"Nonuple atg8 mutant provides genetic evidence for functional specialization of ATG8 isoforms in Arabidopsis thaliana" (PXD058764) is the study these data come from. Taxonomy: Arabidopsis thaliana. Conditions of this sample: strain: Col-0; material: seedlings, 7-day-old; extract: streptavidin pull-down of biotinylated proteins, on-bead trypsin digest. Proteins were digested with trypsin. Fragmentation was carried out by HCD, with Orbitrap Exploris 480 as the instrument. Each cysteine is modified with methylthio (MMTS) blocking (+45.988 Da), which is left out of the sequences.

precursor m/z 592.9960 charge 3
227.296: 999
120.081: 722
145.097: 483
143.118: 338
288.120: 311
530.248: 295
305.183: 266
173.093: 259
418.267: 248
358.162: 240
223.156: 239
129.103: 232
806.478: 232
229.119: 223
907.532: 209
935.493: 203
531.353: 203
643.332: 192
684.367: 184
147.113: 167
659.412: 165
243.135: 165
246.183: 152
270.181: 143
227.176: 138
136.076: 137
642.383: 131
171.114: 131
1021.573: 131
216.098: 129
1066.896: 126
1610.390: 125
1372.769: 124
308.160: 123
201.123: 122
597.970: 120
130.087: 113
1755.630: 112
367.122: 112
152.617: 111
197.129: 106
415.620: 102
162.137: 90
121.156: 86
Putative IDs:
1. TADIEILNTFQLLSAK, probability 0.99
Modified residues: none | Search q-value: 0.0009 | Protein match: Obg-like ATPase 1 (YchF1, Q9SA73) | Taxon: Arabidopsis thaliana
Ions assigned: imm(F) 120.08 | y1-18 129.10 | y1-17 130.09 | a2 145.10 | y1 147.11 | b2 173.09 | y2-17 201.12 | int(NT) 216.10 | int(IL) 227.18 | int(DI) 229.12 | int(IE) 243.14 | b3 288.12 | y3 305.18 | int(DIE) 358.16 | y4 418.27 | b5 530.25 | y5 531.35 | y6-17 642.38 | b6 643.33 | y6 659.41 | y7 806.48 | y8 907.53 | y9 1021.57